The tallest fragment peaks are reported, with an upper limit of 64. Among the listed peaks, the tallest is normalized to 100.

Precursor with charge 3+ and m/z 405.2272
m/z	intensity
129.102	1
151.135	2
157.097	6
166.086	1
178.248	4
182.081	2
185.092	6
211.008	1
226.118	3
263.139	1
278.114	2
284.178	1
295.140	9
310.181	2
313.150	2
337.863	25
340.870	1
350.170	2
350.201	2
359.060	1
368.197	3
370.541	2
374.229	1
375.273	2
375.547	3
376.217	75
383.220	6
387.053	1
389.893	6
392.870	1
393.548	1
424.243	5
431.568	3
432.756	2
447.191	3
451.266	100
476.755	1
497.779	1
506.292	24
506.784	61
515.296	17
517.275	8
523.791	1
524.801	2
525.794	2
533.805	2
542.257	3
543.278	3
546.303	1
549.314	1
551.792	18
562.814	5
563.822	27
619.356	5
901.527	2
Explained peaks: 166.086 y1 +F, 263.139 y2 +P, 350.170 y3 +S, 619.356 y5 +LR, 310.181 y5++, 374.229 y6++ +K, 901.527 y8 +PG, 451.266 y8++, 515.296 y9++ +Q, 563.822 y10++ +P, 376.217 y10+++, 185.092 b2 +SP, 313.150 b3 +Q, 432.756 b8++, 524.801 b10++ +SP, 506.292 y9-H2O++, 506.784 y9-NH3++, 295.140 b3-H2O, 424.243 b8-NH3++, 157.097 a2, 226.118 int. PQ
First choice: SPQPGKLRSPF (near certain)
Modified residues: none
Formula: C55H88N16O15
Precursor mass error: -1.4 ppm
Explained intensity: 75%
Backbone bonds with an ion: 8 of 10
Species: Homo sapiens
Observed mass: 1212.660 Da

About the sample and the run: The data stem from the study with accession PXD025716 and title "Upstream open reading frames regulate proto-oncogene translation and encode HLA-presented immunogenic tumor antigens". Source species: Homo sapiens. The peptides were measured without protease digestion. Fragmentation was done with CID.